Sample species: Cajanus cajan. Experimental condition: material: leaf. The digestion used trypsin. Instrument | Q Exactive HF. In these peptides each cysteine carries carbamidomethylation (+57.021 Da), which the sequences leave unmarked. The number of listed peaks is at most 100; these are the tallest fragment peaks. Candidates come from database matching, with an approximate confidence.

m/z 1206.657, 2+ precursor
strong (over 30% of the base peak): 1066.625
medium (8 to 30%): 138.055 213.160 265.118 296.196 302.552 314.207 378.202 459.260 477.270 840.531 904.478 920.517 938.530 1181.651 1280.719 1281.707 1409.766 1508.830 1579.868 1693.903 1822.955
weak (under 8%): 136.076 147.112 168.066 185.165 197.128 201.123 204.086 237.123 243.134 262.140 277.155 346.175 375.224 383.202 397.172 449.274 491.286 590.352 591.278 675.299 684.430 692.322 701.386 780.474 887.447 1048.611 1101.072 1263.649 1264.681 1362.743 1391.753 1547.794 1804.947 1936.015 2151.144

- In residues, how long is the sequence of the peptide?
  Number of residues: 21.

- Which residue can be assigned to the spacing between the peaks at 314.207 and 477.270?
  The distance between the peaks is 163.063, which fits the residue mass of tyrosine (Y), 163.063.

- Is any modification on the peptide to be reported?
  Nope.

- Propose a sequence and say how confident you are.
  LVTYLENAVEVDPERPVLIDK (very high, 99%)

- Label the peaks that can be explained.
  Imm-Y 136.076
y1 147.112
a2 185.165
internal PV 197.128
internal VT 201.123
b2 213.160
internal TY-28 237.123
internal LE 243.134
y2 262.140
internal TY 265.118
internal YL 277.155
b3-18 296.196
b3 314.207
y3 375.224
internal TYL 378.202
internal PER 383.202
a4 449.274
b4-18 459.260
b4 477.270
b5 590.352
y6 684.430
b6-18 701.386
y7 840.531
b8-17 887.447
b8 904.478
y9-18 1048.611
y9 1066.625
y10 1181.651
y11 1280.719
y12-18 1391.753
y12 1409.766
y13 1508.830
y14 1579.868
y15 1693.903
y16-18 1804.947
y16 1822.955

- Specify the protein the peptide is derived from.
  Carbamoyl-phosphate synthase large chain (KK1_014037, A0A151SV23), residues 735 to 755.